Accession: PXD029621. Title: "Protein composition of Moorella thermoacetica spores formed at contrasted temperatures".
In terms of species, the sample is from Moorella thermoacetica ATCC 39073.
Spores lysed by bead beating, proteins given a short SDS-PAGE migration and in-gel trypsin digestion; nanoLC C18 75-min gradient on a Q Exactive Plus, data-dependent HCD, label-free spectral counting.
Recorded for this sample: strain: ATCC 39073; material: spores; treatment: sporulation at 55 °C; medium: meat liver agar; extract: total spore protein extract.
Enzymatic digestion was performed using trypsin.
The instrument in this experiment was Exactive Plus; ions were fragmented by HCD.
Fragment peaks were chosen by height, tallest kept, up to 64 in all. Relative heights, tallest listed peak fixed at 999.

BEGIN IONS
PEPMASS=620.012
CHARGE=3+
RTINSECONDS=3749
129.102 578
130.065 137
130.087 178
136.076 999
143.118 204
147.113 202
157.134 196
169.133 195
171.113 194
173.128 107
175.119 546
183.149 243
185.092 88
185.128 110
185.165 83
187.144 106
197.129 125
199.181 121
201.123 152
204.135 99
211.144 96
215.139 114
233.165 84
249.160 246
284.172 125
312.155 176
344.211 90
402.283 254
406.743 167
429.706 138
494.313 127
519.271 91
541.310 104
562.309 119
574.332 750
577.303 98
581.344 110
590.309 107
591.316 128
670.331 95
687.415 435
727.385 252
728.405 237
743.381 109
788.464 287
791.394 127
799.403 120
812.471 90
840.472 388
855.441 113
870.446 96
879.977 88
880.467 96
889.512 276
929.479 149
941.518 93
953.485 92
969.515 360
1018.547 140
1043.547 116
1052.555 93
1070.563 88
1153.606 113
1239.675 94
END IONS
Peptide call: VAVRDWLETTLGDVKR (prob. 0.99)
Modifications: none
Calculated monoisotopic mass: 1857.0108 Da
Intensity explained: 41%
Cleavages seen: 11 of 15
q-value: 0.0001
Measured neutral mass: 1857.014 Da
Residues whose order the peaks leave open: V3-D5, G12-D13, V14-K15
Marked peaks:
mz,ion
143.118,a2
171.113,b2
175.119,y1
344.211,y6(2+)
402.283,y3
541.310,b5
574.332,y5
577.303,b10-H2O(2+)
687.415,y6
727.385,b6
788.464,y7
840.472,b7
879.977,y15(2+)
889.512,y8
941.518,a8
969.515,b8
1018.547,y9
1052.555,b9-H2O
1070.563,b9
1153.606,b10-H2O